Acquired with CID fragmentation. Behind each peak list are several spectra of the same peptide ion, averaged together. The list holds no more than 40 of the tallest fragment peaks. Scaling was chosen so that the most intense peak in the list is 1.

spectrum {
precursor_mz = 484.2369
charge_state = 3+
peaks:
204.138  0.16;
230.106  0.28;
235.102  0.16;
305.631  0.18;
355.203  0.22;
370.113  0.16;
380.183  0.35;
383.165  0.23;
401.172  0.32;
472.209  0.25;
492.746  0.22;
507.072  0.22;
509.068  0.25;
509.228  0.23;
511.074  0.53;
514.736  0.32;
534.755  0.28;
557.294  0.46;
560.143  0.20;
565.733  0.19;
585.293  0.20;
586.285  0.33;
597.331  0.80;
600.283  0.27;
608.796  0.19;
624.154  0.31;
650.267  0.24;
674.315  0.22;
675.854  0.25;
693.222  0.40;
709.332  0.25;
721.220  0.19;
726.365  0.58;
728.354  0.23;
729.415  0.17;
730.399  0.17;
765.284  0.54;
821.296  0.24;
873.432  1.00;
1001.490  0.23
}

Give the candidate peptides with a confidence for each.
- SFNTQFEELHAK	very strong, 99%

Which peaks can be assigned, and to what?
{"873.432": "y7", "597.331": "y5", "726.365": "y6", "380.183": "internal ELH", "600.283": "y10-NH3²⁺", "709.332": "y6-NH3", "509.228": "internal EELH", "1001.490": "y8", "355.203": "y3", "608.796": "y10²⁺", "235.102": "b2"}

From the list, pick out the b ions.
b2.

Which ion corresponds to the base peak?
m/z 873.432: y7, the last 7 residues (FEELHAK), charge 1+.

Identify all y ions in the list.
y3, y5, y6, y7, y8 and y10.